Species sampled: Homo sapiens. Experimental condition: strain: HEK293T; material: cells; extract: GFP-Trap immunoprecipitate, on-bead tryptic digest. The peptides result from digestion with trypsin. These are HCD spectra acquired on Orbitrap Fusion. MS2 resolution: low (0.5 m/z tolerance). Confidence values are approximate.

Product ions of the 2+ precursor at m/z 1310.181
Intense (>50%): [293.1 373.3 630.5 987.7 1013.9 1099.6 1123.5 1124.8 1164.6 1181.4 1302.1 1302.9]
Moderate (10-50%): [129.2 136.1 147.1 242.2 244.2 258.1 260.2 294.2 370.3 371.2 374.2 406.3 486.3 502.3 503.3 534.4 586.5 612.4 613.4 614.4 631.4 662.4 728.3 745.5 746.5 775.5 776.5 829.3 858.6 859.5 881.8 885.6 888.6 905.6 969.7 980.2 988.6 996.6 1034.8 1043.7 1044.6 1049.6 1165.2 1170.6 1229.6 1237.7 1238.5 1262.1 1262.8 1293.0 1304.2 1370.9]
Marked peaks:
147.1 y1
260.2 y2
373.3 y3
502.3 y4
630.5 y5
745.5 y6
858.6 y7
987.7 y8
1043.7 y18^2
293.1 b2
406.3 b3
534.4 b4
662.4 b5
775.5 b6
129.2 y1-18
242.2 y2-18
969.7 y8-18
1034.8 y18-18^2
631.4 y5 iso1
859.5 y7 iso1
988.6 y8 iso1
Interpretation: YELQQLEGSSDRILELDQELIK (very strong)
Calculated monoisotopic mass: 2618.3439 Da
Matched intensity: 35%
Cleavages seen: 13 of 21
From protein: DNA repair protein RAD50 (RAD50, Q92878)